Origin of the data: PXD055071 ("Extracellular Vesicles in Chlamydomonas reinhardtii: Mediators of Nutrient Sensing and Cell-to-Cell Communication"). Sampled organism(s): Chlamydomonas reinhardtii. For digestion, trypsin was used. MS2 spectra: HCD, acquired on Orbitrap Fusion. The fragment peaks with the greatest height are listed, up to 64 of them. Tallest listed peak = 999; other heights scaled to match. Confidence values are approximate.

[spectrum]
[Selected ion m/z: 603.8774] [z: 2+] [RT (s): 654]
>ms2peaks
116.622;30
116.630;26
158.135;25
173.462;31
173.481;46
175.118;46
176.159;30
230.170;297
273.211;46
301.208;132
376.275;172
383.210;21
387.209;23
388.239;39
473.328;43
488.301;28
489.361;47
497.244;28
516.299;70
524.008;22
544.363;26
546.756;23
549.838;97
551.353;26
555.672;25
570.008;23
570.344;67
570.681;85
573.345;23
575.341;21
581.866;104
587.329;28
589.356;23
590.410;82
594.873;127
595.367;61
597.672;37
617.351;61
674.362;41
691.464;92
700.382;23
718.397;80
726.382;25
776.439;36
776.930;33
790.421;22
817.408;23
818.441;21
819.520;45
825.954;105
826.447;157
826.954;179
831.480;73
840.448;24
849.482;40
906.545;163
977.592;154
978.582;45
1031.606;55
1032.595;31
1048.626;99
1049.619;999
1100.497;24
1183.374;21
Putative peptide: [+229.1629]-ASQTTLK[+229.1629] (prob. 0.99)
Mods: a TMT 6/10/11-plex tag on the N-terminus and a TMT 6/10/11-plex tag on K7 | Elemental formula: C47[13C]8H97N11[15N]2O16 | Precursor mass error: +1.4 ppm | Explained intensity: 35% | Bonds covered: 6 of 6 | Taxon: Chlamydomonas reinhardtii | Order not shown by the fragments: none
Identified fragments:
cleaved tag: 230.170
y1: 376.275
y6: 906.545
b1: 301.208
p-H2O++: 594.873
y4: 691.464
y3: 590.410
b5: 718.397
b6: 831.480
b3: 516.299
p-NH3++: 595.367
b4: 617.351
y2: 489.361
a1: 273.211
y5: 819.520
b2: 388.239
a3: 488.301
a4: 589.356
b5-H2O: 700.382